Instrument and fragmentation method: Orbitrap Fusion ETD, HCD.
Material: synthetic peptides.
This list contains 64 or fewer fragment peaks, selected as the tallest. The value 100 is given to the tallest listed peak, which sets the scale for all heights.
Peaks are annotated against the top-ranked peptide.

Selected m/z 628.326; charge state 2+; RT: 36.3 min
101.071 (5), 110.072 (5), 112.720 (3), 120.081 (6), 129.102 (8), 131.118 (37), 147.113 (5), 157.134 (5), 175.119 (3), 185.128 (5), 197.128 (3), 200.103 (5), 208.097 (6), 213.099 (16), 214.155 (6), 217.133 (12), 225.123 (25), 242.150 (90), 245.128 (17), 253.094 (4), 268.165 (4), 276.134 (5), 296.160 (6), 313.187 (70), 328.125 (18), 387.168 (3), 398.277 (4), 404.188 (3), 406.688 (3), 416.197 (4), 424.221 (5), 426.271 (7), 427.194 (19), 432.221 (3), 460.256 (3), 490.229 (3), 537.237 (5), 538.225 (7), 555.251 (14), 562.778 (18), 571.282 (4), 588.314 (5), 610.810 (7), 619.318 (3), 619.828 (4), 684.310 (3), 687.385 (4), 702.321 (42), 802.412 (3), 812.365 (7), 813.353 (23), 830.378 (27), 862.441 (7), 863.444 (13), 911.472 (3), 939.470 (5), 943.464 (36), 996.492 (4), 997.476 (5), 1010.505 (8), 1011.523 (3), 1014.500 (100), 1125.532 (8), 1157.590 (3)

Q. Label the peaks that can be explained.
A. 101.071 immonium Q | 110.072 immonium H | 120.081 immonium F | 157.134 int AL-CO | 185.128 int AL | 200.103 int QA | 213.099 y2 | 214.155 a2 | 225.123 b2-NH3 | 242.150 b2 | 253.094 int DH | 276.134 int QF | 296.160 b3-NH3 | 313.187 b3 | 328.125 y3 | 398.277 a4 | 404.188 int QFQ | 406.688 y7-H2O++ | 426.271 b4 | 427.194 y4 | 460.256 int ALQF | 490.229 int FQVD | 537.237 y5-H2O | 538.225 y5-NH3 | 555.251 y5 | 562.778 y10-H2O++ | 619.318 prec-H2O++ | 684.310 y6-H2O | 702.321 y6 | 812.365 y7-H2O | 813.353 y7-NH3 | 830.378 y7 | 943.464 y8 | 996.492 y9-H2O | 997.476 y9-NH3 | 1014.500 y9 | 1125.532 y10-NH3

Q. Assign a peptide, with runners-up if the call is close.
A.
  LQALQFQVDHG, very high

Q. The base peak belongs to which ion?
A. Identity of m/z 1014.500: y9 - the last 9 residues (ALQFQVDHG), charge 1+.

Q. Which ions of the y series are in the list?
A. y2, y3, y4, y5, y6, y7, y8 and y9.